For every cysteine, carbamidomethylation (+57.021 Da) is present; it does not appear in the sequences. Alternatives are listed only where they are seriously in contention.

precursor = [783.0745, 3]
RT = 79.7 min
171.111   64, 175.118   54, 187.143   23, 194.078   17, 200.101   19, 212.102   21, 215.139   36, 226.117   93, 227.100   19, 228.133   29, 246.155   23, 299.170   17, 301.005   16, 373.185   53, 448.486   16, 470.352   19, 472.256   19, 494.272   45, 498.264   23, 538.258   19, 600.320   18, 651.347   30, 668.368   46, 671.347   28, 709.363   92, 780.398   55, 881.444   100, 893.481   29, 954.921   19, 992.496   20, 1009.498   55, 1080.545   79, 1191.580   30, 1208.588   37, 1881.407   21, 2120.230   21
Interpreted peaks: 171.111 b2; 175.118 y1; 200.101 int(QA); 226.117 int(PQ); 228.133 int(NL); 246.155 y2; 299.170 int(VQA); 373.185 int(PQF); 472.256 int(PQFV); 494.272 y4; 538.258 b6-17; 651.347 b7-17; 668.368 b7; 671.347 int(PQFVQA); 709.363 y6; 780.398 y7; 881.444 y8; 893.481 b9; 1009.498 y9; 1080.545 y10; 1191.580 y11-17; 1208.588 y11
Matches:
- AVVGNNLPQFVQAQTASQTFAR 0.99
PTMs: none
Molecular formula: C103H163N31O32
Monoisotopic mass: 2346.2080 Da
Precursor mass error: -2.7 ppm
Species: Nitrospira moscoviensis

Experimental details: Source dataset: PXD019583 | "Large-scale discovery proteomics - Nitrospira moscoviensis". The material is from Nitrospira moscoviensis. Experimental condition: run type: fraction series; strain: M-1; genome: NZ_CP011801.1; material: cells; medium: NOB mineral salts medium with nitrite; setting: membrane bioreactor, steady state; extract: soluble protein fraction, high pH reversed-phase fractionated; fraction: high pH fraction 7. The proteins were cleaved with trypsin. Which instrument? Q Exactive.